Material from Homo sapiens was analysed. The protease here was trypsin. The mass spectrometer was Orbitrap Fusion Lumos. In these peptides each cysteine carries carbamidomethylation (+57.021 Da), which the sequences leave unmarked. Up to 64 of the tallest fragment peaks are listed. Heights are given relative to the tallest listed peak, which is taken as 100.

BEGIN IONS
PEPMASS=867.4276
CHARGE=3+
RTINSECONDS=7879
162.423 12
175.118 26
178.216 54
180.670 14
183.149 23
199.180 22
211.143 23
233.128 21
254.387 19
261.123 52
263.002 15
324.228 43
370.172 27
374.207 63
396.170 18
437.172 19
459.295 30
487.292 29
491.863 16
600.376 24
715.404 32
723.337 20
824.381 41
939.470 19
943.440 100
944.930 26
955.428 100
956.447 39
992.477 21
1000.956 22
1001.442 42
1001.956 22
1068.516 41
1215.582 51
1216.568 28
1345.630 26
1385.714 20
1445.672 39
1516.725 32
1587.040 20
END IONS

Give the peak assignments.
175.118 y1+ | 824.381 y6+ | 955.428 y7+ | 1068.516 y8+ | 1215.582 y9+ | 1445.672 y11+ | 723.337 y11++ | 1516.725 y12+ | 943.440 y16++ | 1000.956 y17++ | 261.123 b2+ | 374.207 b3+ | 487.292 b4+ | 600.376 b5+ | 715.404 b6+ | 233.128 a2+ | 459.295 a4+ | 183.149 PL-CO internal | 211.143 PL internal | 324.228 PLI internal | 370.172 PSGQ internal

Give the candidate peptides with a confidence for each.
YPLIIDPSGQATEFIMNEYKDR (confidence 0.99)